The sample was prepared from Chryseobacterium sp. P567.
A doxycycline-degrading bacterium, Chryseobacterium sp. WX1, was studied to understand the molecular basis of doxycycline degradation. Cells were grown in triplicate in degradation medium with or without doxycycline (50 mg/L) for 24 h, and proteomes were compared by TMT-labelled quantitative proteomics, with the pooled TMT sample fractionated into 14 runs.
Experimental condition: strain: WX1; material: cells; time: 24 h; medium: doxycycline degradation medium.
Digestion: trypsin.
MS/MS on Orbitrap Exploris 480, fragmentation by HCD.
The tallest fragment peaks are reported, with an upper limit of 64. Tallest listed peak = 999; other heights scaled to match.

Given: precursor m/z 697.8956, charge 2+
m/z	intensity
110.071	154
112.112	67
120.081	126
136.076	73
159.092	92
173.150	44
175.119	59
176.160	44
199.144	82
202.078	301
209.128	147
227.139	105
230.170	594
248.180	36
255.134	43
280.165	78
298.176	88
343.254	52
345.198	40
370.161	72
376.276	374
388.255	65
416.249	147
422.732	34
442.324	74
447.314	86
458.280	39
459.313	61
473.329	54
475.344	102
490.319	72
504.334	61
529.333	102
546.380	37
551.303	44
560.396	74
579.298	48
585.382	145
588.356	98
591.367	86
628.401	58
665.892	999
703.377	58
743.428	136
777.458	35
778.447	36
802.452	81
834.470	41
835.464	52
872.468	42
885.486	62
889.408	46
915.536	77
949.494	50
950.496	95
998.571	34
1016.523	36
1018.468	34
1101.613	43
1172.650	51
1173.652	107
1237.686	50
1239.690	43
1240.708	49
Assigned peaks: 376.276 = y1+ +K(+229.16), 416.249 = b1+ +(+229.16)-W, 529.333 = b2+ +I, 628.401 = b3+ +V, 743.428 = b4+ +D, 872.468 = b5+ +E, 459.313 = y2-CH4SO+, 588.356 = y3-CH4SO+, 703.377 = y4-CH4SO+, 802.452 = y5-CH4SO+, 915.536 = y6-CH4SO+, 388.255 = a1+, 665.892 = precursor-CH4SO++, 159.092 = imm. W, 230.170 = cleaved tag
Possible peptides:
1. (+229.16)-WIVDEM(+15.99)K(+229.16): possible, 55%
2. (+229.16)-WLVDEM(+15.99)K(+229.16): unlikely, 30%
Leucine and isoleucine cannot be told apart here.
Observed mass: 1393.777 Da